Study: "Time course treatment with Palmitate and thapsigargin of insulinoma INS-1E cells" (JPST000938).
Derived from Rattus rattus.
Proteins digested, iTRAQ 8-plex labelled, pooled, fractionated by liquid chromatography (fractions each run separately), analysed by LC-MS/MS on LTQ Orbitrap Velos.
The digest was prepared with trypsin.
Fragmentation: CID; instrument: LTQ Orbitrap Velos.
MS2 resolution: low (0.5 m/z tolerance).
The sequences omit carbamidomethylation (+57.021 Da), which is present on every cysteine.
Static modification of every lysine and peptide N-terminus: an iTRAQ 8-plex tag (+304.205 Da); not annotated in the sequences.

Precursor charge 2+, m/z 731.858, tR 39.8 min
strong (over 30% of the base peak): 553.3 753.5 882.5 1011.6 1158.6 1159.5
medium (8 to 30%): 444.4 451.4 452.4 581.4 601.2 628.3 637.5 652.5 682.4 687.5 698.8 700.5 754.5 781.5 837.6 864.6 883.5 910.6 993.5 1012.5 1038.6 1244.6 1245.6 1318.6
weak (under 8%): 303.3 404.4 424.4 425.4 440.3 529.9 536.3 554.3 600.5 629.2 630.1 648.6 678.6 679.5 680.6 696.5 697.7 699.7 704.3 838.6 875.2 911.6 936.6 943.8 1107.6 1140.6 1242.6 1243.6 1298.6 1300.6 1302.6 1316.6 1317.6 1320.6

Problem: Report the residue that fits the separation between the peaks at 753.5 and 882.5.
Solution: The observed gap, 129.0, agrees with the residue mass of glutamate (E), 129.0.

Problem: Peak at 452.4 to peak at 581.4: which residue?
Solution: Spacing 129.0 -> glutamate (E), residue mass 129.0.

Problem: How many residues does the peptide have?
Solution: 9 residues long.

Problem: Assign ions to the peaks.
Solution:
553.3	y4
753.5	y6
882.5	y7
1011.6	y8
452.4	b1
581.4	b2
781.5	b4
910.6	b5
1038.6	b6
536.3	y4-NH3
993.5	y8-H2O
1107.6	b7-H2O
424.4	a1
682.4	y5 or a3
554.3	y4 M+1
754.5	y6 M+1
883.5	y7 M+1
911.6	b5 M+1
1012.5	y8 M+1

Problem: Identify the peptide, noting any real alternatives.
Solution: {"FEEAEQSYR": "99%"}

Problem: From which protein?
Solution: Protein O-mannosyl-transferase TMTC4 (Tmtc4, F1MAQ6, Rattus norvegicus), residues 624 to 632 (shared; other genes: 1).

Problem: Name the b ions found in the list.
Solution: b1, b2, b4, b5 and b6.

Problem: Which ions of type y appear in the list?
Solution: y4, y6, y7 and y8.

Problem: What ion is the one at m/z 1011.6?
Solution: For m/z 1011.6, the assignment is y8: the last 8 residues (EEAEQSYR), charge 1+.